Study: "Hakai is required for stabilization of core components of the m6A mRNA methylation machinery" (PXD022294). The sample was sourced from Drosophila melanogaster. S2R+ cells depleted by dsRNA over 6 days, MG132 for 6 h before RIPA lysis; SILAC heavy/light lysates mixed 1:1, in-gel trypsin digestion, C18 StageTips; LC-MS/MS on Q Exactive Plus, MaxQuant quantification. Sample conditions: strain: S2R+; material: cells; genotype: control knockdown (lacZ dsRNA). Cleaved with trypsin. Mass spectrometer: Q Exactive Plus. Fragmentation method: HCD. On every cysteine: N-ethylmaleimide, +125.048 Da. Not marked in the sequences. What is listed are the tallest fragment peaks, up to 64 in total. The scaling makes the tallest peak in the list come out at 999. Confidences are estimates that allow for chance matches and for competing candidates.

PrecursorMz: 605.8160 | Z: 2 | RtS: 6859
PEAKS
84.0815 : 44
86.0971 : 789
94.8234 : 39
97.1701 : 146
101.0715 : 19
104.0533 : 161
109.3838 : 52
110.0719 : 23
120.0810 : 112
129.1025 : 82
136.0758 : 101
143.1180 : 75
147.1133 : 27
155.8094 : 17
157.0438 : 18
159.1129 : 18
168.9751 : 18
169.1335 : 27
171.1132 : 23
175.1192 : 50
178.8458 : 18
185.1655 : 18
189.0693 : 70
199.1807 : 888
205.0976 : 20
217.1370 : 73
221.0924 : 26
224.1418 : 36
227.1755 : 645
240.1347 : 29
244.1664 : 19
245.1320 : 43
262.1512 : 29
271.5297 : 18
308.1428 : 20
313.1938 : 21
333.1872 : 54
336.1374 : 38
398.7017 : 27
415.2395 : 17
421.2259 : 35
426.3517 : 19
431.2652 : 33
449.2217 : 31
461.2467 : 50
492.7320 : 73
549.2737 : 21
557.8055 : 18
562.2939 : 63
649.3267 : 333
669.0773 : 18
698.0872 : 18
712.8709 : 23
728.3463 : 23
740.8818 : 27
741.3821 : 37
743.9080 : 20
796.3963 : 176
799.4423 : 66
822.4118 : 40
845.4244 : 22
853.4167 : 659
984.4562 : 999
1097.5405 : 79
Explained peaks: y1 = 175.12; y2 = 262.15; y3 = 333.19; y4 = 461.25; y5 = 562.29; y7 = 796.40; y7(2+) = 398.70; y8 = 853.42; y9 = 984.46; y9(2+) = 492.73; y10 = 1097.54; y10(2+) = 549.27; b2 = 227.18; b4 = 415.24; a2 = 199.18; int. MG = 189.07; int. GF = 205.10; int. LM-CO = 217.14; int. LM = 245.13; int. MGF = 336.14; int. LMGF = 449.22; Imm-L/I = 86.10; Imm-Q = 101.07; Imm-M = 104.05; Imm-F = 120.08
Proposed peptide: ILMGFSTQASR
Confidence: secure
Next best: -
Modified residues: none
Elemental formula: C52H87N15O16S
Theoretical neutral mass: 1209.6176 Da
Intensity explained: 76%
Cleavages seen: 9 of 10
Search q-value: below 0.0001
From protein: Drosophila dodeca-satellite protein 1 (Dp1, Q9U982)
Position in protein: 161-171